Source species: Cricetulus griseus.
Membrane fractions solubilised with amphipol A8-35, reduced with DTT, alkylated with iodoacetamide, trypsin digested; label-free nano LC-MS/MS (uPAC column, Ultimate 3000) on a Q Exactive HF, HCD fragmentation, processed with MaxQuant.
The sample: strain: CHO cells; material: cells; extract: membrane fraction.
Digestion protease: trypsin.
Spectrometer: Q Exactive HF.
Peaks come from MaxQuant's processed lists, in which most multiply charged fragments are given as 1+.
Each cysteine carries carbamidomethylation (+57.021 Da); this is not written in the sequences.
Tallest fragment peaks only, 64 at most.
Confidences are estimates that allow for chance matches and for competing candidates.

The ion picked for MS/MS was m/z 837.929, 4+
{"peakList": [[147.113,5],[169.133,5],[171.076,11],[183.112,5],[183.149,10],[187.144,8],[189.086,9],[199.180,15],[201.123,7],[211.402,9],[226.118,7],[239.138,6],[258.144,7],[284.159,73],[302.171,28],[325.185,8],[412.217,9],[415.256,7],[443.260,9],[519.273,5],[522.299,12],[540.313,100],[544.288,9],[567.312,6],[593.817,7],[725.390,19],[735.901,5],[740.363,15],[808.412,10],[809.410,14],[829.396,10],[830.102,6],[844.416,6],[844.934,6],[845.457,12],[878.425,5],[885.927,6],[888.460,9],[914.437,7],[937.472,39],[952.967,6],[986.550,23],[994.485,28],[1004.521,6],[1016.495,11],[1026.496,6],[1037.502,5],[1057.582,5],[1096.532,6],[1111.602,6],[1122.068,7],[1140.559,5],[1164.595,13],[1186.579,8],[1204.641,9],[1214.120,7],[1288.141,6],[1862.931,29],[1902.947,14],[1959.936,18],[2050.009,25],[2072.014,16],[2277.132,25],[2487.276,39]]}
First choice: no confident match